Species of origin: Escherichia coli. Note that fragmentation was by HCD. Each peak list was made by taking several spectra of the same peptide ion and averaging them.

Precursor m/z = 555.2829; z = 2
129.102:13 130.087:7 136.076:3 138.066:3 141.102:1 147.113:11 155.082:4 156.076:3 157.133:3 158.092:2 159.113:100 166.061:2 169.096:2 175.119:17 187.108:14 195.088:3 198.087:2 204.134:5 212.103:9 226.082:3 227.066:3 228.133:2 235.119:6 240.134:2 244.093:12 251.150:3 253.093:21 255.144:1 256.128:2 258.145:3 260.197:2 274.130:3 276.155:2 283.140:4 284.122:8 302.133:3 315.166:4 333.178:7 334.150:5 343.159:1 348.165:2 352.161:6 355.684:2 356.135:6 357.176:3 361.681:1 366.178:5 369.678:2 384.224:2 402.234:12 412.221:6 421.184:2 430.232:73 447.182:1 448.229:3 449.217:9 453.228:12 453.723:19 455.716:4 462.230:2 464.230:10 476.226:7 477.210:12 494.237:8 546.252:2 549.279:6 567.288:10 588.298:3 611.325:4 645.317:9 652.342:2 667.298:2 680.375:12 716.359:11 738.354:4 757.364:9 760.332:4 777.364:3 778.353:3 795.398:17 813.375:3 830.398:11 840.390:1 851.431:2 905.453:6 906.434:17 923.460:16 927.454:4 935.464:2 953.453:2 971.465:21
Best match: SVQDIHPGEK
Confidence: near certain, 99%
Not ruled out: n/a
Molecular formula: C47H76N14O17
Monoisotopic mass: 1108.5513 Da
Matched intensity: 59%
Bonds covered: 8 of 9
From protein: Multiphosphoryl transfer protein (fruB, P69811)
Species: Escherichia coli
Residues whose order the peaks leave open: S1-V2
Marked peaks:
y(1)-H2O: 129.102
y(1)-NH3: 130.087
y(1): 147.113
internal PG: 155.082
a(2): 159.113
b(2)-H2O: 169.096
b(2): 187.108
internal VQ: 228.133
internal HP: 235.119
internal QD: 244.093
internal IH: 251.150
y(2)-H2O: 258.145
y(2): 276.155
internal PGE: 284.122
b(3): 315.166
y(3): 333.178
internal VQD: 343.159
internal QDI: 357.176
internal DIH: 366.178
y(4)-H2O: 412.221
internal HPGE: 421.184
y(4): 430.232
y(8)-H2O++: 453.228
y(8)-NH3++: 453.723
y(8)++: 462.230
internal QDIH: 494.237
y(5)-H2O: 549.279
y(5): 567.288
y(6): 680.375
y(7): 795.398
y(8)-H2O: 905.453
y(8)-NH3: 906.434
y(8): 923.460